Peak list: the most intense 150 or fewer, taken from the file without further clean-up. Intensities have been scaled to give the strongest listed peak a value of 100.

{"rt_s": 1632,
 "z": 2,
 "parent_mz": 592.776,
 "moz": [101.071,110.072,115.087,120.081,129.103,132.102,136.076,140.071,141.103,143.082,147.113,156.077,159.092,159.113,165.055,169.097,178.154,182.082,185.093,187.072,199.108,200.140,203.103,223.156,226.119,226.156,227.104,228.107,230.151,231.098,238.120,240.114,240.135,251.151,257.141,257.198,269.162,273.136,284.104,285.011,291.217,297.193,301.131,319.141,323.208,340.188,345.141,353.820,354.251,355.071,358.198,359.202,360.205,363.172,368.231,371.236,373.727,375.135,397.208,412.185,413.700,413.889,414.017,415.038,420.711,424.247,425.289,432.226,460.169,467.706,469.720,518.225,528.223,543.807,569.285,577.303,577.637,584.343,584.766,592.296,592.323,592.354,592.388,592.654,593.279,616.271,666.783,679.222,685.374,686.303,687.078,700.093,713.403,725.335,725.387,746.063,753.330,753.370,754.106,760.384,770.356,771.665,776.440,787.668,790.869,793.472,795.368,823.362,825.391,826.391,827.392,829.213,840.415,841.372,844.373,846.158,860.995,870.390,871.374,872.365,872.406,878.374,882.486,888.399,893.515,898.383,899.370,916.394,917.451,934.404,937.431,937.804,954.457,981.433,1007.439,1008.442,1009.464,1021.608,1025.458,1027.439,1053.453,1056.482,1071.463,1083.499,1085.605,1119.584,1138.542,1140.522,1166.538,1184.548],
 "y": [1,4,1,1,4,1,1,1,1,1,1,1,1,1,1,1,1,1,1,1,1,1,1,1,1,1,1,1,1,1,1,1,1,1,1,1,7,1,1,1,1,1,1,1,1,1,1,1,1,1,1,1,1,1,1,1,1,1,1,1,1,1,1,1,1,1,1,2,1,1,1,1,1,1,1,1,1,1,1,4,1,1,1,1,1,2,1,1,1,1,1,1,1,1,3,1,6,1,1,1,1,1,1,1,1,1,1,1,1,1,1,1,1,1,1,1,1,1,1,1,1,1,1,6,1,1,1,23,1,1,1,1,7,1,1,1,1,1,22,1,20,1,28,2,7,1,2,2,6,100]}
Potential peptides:
1. TENDRHYHI: 0.99
Mods: none
Elemental formula: C50H73N17O17
Share of listed intensity explained: 70%
Bond coverage: 8 of 8
Measured neutral mass: 1183.537 Da
Order taken from the database: none
Identified fragments: 132.10 y1, 269.16 y2, 432.23 y3, 569.29 y4, 725.39 y5, 840.42 y6, 420.71 y6²⁺, 954.46 y7, 1083.50 y8, 231.10 b2, 345.14 b3, 460.17 b4, 616.27 b5, 753.33 b6, 916.39 b7, 1053.45 b8, 251.15 y2-H2O, 937.43 y7-NH3, 898.38 b7-H2O, 899.37 b7-NH3, 518.23 b8-H2O²⁺, 203.10 a2, 725.34 a6, 888.40 a7, 1025.46 a8, 1184.55 precursor, 110.07 imm H, 136.08 imm Y

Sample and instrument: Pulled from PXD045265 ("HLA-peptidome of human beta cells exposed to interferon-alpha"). The specimen is from Homo sapiens. The sample: strain: ECN90 beta-cell line; material: pancreatic beta cells; treatment: interferon-alpha; fraction: even HPLC fractions pool. There was no protease digestion in this experiment. Acquisition was done on Q Exactive HF.